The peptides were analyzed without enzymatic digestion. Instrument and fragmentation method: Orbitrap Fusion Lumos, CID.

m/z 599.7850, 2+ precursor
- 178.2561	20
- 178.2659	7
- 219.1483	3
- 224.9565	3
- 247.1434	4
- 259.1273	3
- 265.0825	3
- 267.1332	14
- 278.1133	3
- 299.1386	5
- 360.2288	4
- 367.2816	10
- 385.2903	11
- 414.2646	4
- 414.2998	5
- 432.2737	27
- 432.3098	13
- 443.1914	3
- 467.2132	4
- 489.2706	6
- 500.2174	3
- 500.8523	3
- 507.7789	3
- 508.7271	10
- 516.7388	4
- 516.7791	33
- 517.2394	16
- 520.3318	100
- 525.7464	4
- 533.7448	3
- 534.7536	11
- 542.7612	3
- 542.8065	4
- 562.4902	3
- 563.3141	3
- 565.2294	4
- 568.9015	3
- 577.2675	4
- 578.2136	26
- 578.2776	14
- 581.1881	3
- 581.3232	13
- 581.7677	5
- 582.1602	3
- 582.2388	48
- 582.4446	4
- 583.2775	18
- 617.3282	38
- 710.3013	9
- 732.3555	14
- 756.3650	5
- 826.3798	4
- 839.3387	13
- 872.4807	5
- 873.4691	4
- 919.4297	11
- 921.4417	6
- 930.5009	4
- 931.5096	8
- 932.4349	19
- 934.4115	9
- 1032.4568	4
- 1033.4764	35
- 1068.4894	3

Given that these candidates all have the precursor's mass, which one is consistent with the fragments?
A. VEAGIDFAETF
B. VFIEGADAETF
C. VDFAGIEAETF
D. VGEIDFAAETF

Option: B; peptide: VFIEGADAETF. b and y ions with a match: 5 for A, 12 for B, 5 for C and 5 for D.

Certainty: secure, 99%
Interpreted peaks: 219.15 -> a2 | 247.14 -> b2 | 267.13 -> y2 | 360.23 -> b3 | 467.21 -> y4 | 489.27 -> b4 | 582.24 -> y5 | 617.33 -> b6 | 710.30 -> y7 | 732.36 -> b7 | 839.34 -> y8 | 932.43 -> b9 | 934.41 -> y9-H2O | 1033.48 -> b10
Further peaks fit a co-eluting peptide: NYLHLDYNF/2 at m/z 599.78, with 278.11 -> b2 | 443.19 -> y3 | 756.37 -> b6 | 919.43 -> b7 | 921.44 -> y7